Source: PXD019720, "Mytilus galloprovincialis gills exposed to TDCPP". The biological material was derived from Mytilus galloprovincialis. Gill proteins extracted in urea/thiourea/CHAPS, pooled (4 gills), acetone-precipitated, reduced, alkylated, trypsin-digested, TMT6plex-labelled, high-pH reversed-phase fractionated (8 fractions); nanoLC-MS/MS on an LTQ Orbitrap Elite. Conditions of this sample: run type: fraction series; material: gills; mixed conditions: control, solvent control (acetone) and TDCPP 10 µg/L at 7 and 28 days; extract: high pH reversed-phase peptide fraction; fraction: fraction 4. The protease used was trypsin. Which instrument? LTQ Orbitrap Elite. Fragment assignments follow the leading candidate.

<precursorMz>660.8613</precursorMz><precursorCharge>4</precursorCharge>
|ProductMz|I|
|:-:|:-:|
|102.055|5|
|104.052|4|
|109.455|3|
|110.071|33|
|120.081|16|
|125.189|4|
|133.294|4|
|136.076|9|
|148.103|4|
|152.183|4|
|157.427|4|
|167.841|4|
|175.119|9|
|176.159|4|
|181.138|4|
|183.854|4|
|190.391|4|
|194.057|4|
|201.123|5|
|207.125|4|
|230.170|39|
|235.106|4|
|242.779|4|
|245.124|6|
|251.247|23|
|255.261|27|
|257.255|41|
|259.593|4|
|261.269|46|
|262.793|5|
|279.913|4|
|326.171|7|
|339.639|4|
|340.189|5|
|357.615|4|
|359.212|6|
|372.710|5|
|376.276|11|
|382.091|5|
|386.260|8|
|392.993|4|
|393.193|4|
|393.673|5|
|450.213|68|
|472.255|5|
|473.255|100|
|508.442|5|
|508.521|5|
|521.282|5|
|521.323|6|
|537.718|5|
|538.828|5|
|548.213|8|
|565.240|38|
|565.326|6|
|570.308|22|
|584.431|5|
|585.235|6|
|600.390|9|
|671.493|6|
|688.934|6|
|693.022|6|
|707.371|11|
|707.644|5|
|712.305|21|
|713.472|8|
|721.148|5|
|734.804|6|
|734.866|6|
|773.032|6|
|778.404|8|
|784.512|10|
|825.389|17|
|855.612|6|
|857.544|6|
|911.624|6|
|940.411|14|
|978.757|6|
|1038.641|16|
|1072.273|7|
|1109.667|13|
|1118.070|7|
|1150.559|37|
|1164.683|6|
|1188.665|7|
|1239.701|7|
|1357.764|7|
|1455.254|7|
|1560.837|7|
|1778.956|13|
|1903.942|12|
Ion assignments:
y1 +R	175.119
y3 +MS	393.193
y4 +G	450.213
y5 +N(+0.98)	565.240
y6 +F	712.305
y7 +I	825.389
y8 +D	940.411
y10 +PI	1150.559
b1 +(+229.16)-E	359.212
b2 +N	473.255
b3 +P	570.308
b4 +H	707.371
b5 +A	778.404
y2-NH3	245.124
y5-NH3	548.213
int(PID)	326.171
int(EPI)	340.189
int(IIK(+229.16))	584.431
int(IK(+229.16)E)	600.390
int(IIK(+229.16)E)	713.472
imm E	102.055
imm M	104.052
imm H	110.071
imm F	120.081
cleaved tag	230.170
Candidate: (+229.16)-ENPHAIIK(+229.16)EPIDIFN(+0.98)GMSR 99%
Chemical formula: C112[13C]8H192N28[15N]2O34S | Matched intensity: 50% | From protein: Succinate--CoA ligase [ADP-forming] subunit beta, mitochondrial (MGAL_10B061959, A0A8B6DSZ3) | Position in protein: 206-224 | Taxon: Mytilus galloprovincialis | Stretches of unproven order: I6-E9, P10-I11, M17-S18